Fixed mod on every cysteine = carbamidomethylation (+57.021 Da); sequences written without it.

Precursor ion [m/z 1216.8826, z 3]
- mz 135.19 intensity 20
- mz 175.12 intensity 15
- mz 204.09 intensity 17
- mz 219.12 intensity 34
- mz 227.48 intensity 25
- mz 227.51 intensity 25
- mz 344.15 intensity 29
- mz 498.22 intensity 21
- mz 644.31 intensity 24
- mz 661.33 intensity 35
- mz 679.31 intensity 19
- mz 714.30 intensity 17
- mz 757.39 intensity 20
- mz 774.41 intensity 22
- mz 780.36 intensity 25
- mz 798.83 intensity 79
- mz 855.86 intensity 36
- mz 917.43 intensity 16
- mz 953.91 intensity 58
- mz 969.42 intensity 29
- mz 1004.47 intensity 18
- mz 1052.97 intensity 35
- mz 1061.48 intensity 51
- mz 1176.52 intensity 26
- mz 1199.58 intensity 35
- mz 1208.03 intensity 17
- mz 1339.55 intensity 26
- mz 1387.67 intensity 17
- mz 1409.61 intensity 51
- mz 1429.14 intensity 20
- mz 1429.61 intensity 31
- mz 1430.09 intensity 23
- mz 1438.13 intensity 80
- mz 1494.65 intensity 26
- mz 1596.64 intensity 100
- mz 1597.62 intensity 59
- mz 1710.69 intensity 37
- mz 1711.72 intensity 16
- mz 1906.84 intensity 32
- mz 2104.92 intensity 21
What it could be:
1. FAVTNQIGPVEGDSEPTPVNPCYDGSHTCATTAR: very likely, 90%
Molecular formula: C153H234N44O56S2 | Monoisotopic mass: 3647.6257 Da | Precursor error: +0.1 ppm | Share of listed intensity explained: 77% | Cleavages seen: 16 of 33 | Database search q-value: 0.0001 | Observed mass: 3647.626 Da
Ions assigned: y1 = 175.12, b2 = 219.12, int(TNQ) = 344.15, int(PVEGD) = 498.22, b6-NH3 = 644.31, b6 = 661.33, y6 = 679.31, b7-NH3 = 757.39, b7 = 774.41, y7 = 780.36, y14²⁺ = 798.83, y15²⁺ = 855.86, y8 = 917.43, y17²⁺ = 953.91, y9 = 1004.47, y19²⁺ = 1052.97, y10 = 1061.48, y11 = 1176.52, y12 = 1339.55, y26²⁺ = 1409.61, y27-H2O²⁺ = 1429.14, y27-NH3²⁺ = 1429.61, y27²⁺ = 1438.13, y28²⁺ = 1494.65, y14 = 1596.64, y15 = 1710.69, y17 = 1906.84, y19 = 2104.92

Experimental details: The sample originates from Bos taurus. Sample conditions: strain: Holstein; material: rumen epithelium. The enzyme used for digestion was trypsin. Spectra from Q Exactive HF, fragmentation method HCD.